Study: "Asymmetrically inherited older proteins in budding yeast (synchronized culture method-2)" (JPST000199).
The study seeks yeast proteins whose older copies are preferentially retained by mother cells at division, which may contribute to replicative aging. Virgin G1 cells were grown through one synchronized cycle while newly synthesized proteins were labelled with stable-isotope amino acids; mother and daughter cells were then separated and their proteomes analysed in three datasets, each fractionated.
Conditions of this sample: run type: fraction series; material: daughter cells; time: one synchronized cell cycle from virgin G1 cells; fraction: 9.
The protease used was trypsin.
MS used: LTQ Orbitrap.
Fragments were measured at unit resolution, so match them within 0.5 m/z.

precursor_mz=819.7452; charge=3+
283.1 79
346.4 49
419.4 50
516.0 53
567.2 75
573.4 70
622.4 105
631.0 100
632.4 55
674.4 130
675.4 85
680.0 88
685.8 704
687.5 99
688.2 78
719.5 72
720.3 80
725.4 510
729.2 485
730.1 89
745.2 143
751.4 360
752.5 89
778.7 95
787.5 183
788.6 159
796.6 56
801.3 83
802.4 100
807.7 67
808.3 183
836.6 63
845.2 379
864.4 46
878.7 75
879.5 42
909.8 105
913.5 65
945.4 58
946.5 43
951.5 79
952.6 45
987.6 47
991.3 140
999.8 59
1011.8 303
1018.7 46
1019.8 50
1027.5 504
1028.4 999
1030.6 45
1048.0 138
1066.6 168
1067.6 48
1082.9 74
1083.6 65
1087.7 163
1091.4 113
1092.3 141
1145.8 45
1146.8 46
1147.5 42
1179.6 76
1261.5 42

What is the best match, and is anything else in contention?
QFC[Carbamidomethyl]PVHPGNIQIDSIEYIAQK
Posterior probability: 0.99
Competing matches: none

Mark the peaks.
346.4: y3, 622.4: y5, 751.4: y6, 864.4: y7, 951.5: y8, 1066.6: y9, 1179.6: y10, 796.6: y14^2, 845.2: y15^2, 913.5: y16^2, 1011.8: y18^2, 1091.4: y19^2, 632.4: b5, 1092.3: b19^2, 787.5: y14-H2O^2, 631.0: b11-H2O^2, 687.5: b12-H2O^2, 991.3: b17-H2O^2 or b17-NH3^2, 752.5: y6 iso1, 952.6: y8 iso1, 1067.6: y9 iso1

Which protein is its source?
Flavin carrier protein 1 (FLC1, Q08967), residues 97 to 117.